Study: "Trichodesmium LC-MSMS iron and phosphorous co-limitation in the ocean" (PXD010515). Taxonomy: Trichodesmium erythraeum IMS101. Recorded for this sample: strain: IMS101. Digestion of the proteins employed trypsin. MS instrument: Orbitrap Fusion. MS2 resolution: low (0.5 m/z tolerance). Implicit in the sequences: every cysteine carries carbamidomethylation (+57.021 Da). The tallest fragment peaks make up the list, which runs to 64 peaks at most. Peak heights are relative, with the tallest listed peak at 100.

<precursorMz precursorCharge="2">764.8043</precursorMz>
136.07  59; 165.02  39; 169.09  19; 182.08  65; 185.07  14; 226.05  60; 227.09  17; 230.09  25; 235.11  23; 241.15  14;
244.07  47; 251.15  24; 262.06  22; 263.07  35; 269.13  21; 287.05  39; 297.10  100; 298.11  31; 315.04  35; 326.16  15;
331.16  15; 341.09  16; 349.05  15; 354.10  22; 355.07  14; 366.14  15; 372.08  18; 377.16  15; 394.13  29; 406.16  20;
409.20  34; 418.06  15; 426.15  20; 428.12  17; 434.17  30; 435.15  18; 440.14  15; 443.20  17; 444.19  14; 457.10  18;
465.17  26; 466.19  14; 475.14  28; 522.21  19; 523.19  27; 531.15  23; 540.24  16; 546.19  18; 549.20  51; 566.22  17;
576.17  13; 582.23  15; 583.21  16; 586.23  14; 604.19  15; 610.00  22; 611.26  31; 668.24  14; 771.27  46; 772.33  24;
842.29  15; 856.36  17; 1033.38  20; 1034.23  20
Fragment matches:
182.08 y1
297.10 y2
444.19 y3
244.07 b2
315.04 b3
540.24 b6
611.26 b7
668.24 b8
856.36 b10
426.15 y3-H2O
226.05 b2-H2O
394.13 b4-H2O
465.17 b5-H2O
522.21 b6-H2O
523.19 b6-NH3
287.05 a3
583.21 a7
136.07 imm. Y
Top hit: ENAPAGAGMGGGDFDY (confidence 99%)
Error: +0.3 ppm; Source protein: Chaperonin GroEL 2 (groEL2, Q10WQ4); Position in protein: 529-544; Species: Trichodesmium erythraeum